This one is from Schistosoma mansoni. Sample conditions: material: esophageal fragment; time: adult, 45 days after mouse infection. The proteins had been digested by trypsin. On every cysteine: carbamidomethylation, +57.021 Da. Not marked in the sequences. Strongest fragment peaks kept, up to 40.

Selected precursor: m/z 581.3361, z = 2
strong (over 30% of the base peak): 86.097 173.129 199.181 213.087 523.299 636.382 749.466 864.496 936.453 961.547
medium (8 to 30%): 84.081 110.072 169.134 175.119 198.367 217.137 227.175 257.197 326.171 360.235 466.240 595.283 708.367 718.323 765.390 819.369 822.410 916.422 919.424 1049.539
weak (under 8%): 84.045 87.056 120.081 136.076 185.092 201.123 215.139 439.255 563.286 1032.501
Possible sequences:
* SLPDILYGKR (very high)
Modified residues: none | Molecular formula: C53H88N14O15 | Calculated monoisotopic mass: 1160.6554 Da | Error: +2.0 ppm | Cleavages seen: 7 of 9 | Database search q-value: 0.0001 | Protein's organism: Schistosoma mansoni | Precursor neutral mass: 1160.658 Da
Explained peaks: 175.119 [y1], 360.235 [y3], 523.299 [y4], 636.382 [y5], 749.466 [y6], 864.496 [y7], 961.547 [y8], 201.123 [b2], 173.129 [a2], 185.092 [int(PD-CO)], 213.087 [int(PD)], 326.171 [int(LPD)], 439.255 [int(LPDI)], 84.081 [K-NH3 immonium], 86.097 [L/I immonium], 136.076 [Y immonium]
Probable co-eluting peptide: ILNGGIESGFR, 2+, precursor 581.82. Ions: 227.175 [b2], 466.240 [y4], 595.283 [y5], 708.367 [y6], 765.390 [y7], 822.410 [y8], 936.453 [y9], 1049.539 [y10]